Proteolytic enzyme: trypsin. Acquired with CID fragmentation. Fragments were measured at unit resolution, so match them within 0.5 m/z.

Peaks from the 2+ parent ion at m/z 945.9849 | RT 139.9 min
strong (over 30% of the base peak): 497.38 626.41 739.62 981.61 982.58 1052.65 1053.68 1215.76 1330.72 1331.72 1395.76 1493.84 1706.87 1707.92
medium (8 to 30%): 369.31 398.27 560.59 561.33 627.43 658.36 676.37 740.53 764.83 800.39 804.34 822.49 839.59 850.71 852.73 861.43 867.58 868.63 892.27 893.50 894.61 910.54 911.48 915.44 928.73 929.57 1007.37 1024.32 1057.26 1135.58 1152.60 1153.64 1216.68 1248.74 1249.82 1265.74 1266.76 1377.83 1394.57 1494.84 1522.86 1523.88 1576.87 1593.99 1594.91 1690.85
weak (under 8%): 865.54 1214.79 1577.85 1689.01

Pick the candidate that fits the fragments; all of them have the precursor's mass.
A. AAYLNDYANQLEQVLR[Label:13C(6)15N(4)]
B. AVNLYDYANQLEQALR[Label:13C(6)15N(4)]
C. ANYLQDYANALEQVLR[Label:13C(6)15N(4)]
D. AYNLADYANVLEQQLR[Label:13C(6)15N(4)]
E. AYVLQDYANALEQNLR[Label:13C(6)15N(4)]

AVNLYDYANQLEQALR[Label:13C(6)15N(4)], choice B.

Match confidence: firm, 99%
Explained peaks: 369.31 = y3+ +ALR[Label:13C(6)15N(4)], 497.38 = y4+ +Q, 626.41 = y5+ +E, 739.62 = y6+ +L, 867.58 = y7+ +Q, 981.61 = y8+ +N, 1052.65 = y9+ +A, 1215.76 = y10+ +Y, 1330.72 = y11+ +D, 1493.84 = y12+ +Y, 398.27 = b4+, 561.33 = b5+ +Y, 676.37 = b6+ +D, 839.59 = b7+ +Y, 910.54 = b8+ +A, 1152.60 = b10+ +NQ, 1265.74 = b11+ +L, 1522.86 = b13+ +EQ, 1706.87 = b15+ +AL, 658.36 = b6-H2O+, 822.49 = b7-NH3+, 893.50 = b8-NH3+, 1135.58 = b10-NH3+, 1248.74 = b11-NH3+, 1576.87 = b14-NH3+, 1689.01 = b15-H2O+, 627.43 = y5+ 13C, 740.53 = y6+ 13C, 868.63 = y7+ 13C, 982.58 = y8+ 13C, 1053.68 = y9+ 13C, 1153.64 = b10+ 13C, 1216.68 = y10+ 13C, 1249.82 = b11-NH3+ 13C, 1494.84 = y12+ 13C, 1523.88 = b13+ 13C, 1577.85 = b14-NH3+ 13C, 1707.92 = b15+ 13C